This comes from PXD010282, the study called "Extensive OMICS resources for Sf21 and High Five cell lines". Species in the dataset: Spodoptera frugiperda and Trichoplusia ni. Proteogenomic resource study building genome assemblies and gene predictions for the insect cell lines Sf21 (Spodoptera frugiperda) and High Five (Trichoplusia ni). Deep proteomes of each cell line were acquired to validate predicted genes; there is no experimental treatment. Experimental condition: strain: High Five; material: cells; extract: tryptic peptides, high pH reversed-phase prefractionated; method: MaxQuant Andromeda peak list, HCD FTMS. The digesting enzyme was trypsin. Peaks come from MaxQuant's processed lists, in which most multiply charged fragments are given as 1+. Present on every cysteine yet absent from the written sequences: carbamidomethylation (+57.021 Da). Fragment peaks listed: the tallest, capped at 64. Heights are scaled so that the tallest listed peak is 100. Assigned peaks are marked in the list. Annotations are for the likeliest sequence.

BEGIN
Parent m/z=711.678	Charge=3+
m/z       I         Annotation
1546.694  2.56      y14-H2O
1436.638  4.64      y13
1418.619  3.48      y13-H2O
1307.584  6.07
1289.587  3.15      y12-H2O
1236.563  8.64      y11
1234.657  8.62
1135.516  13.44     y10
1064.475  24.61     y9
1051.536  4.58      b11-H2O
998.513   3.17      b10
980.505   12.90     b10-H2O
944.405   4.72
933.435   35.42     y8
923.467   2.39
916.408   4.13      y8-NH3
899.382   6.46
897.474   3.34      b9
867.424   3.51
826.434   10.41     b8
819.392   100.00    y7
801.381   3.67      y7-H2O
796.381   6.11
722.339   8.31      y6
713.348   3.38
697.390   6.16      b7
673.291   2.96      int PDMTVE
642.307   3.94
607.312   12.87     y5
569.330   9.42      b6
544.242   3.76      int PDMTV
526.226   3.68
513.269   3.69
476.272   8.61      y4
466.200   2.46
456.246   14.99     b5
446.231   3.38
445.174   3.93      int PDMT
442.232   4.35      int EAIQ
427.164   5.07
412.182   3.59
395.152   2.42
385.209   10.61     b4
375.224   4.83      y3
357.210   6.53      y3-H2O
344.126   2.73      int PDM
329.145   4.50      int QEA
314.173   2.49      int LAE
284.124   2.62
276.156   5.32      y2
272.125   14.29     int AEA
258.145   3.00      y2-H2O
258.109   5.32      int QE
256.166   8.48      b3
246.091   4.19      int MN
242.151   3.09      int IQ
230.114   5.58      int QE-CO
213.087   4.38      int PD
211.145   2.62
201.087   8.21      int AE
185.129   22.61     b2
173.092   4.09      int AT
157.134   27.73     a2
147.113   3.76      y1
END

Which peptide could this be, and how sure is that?
ALAEAIQEATAMNPDMTVEK
Assignment confidence: 99%